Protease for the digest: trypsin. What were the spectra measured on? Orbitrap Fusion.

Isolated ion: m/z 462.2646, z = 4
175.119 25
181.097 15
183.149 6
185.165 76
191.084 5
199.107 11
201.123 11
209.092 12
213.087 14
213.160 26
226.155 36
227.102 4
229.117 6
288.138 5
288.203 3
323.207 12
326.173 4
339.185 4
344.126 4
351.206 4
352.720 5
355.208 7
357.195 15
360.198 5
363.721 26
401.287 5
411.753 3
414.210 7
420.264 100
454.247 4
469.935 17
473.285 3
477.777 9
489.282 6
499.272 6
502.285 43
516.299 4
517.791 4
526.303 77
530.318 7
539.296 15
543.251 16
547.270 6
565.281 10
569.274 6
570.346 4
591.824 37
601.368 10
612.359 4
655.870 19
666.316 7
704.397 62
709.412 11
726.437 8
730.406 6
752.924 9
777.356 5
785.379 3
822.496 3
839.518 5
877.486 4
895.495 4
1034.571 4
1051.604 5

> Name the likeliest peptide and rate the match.
LVEPPKMPDLPIANRR (0.99)

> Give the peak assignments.
420.264 y7++; 526.303 y9++; 185.165 a2; 704.397 y12++; 502.285 y13+++; 591.824 y10++; 226.155 internal PK; 363.721 y6++; 213.160 b2; 175.119 y1; 655.870 y11++; 469.935 y12+++; 357.195 internal PKM; 213.087 internal PD; 209.092 internal EP-H2O; 323.207 internal PPK; 709.412 y6-NH3; 201.123 internal VE-CO; 199.107 internal EP-CO; 477.777 y8++; 752.924 y13++; 726.437 y6; 355.208 y6-NH3++; 499.272 y4-NH3; 569.274 internal PKMPD; 229.117 internal VE; 839.518 y7; 1051.604 y9; 351.206 y9+++; 516.299 y4; 326.173 internal VEP; 454.247 internal PPKM; 612.359 y5-NH3; 1034.571 y9-NH3; 517.791 y9-NH3++; 344.126 internal MPD; 227.102 internal EP; 411.753 y7-NH3++; 822.496 y7-NH3